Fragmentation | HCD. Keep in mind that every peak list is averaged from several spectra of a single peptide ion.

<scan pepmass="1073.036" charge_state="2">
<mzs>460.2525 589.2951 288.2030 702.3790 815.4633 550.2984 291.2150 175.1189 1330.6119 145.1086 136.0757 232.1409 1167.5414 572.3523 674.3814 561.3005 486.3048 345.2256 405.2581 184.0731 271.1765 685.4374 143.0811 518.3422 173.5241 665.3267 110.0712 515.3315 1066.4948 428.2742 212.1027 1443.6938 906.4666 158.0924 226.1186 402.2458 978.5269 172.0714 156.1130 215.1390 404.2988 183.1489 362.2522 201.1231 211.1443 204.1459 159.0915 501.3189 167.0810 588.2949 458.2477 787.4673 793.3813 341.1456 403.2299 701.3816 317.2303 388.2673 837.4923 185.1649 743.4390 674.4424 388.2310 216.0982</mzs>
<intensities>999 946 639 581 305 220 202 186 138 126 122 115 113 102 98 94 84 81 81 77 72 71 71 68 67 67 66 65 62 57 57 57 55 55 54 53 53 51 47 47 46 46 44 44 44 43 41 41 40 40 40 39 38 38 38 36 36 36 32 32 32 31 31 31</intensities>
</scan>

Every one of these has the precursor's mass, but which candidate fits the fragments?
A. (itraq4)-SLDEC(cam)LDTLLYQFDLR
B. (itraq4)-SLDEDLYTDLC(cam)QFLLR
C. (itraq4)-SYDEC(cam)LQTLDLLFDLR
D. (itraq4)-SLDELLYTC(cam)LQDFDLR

D, (itraq4)-SLDELLYTC(cam)LQDFDLR. A count of matched b and y ions gives 8 for A, 6 for B, 5 for C and 18 for D.

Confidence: confident, 99%
Peak annotations: y1 (175.1189); y2 (288.2030); y3 (403.2299); y4 (550.2984); y5 (665.3267); y6 (793.3813); y7 (906.4666); y8 (1066.4948); y9 (1167.5414); y10 (1330.6119); y11 (1443.6938); b1 (232.1409); b2 (345.2256); b3 (460.2525); b4 (589.2951); b5 (702.3790); b6 (815.4633); b7 (978.5269); y1-NH3 (158.0924); y2-NH3 (271.1765); a1 (204.1459); a2 (317.2303); a4 (561.3005); a5 (674.3814); a6 (787.4673); immonium Y (136.0757); intact tag (145.1086)